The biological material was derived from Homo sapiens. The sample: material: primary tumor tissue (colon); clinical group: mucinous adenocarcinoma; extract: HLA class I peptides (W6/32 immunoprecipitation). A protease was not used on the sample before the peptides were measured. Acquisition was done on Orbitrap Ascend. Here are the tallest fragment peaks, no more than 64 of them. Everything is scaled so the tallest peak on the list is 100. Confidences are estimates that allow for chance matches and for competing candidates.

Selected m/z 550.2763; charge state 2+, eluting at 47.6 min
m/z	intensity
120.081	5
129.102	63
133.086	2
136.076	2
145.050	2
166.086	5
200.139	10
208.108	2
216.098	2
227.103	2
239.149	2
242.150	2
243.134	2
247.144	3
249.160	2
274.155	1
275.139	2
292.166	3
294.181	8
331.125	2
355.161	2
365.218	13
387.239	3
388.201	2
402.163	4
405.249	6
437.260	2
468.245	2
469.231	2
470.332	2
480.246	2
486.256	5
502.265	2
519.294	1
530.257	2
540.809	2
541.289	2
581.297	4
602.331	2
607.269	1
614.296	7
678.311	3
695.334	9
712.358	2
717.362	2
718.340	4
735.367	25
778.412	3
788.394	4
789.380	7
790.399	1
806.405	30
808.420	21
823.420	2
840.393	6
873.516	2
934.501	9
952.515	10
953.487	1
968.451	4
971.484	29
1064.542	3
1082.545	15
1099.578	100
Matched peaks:
- 486.256: y4
- 712.358: y6
- 388.201: b3
- 243.134: b4^2+
- 614.296: b5
- 840.393: b7
- 968.451: b8
- 242.150: y2-H2O
- 468.245: y4-H2O
- 469.231: y4-NH3
- 239.149: b2-H2O
Proposed sequence: KQMPEPEQL (high, 90%)
Bond coverage: 5 of 8
Protein: Protein diaphanous homolog 1 (DIAPH1, O60610)
Neutral mass: 1098.538 Da
Probably mixed in: KYINTDAKF (2+, m/z 550.29): y1 166.086, b2 292.166, y2 294.181, y3 365.218, b3 405.249, y4 480.246, b4 519.294, y5 581.297, y6 695.334, b6 735.367, b7 806.405, y7 808.420, b8 934.501, y8 971.484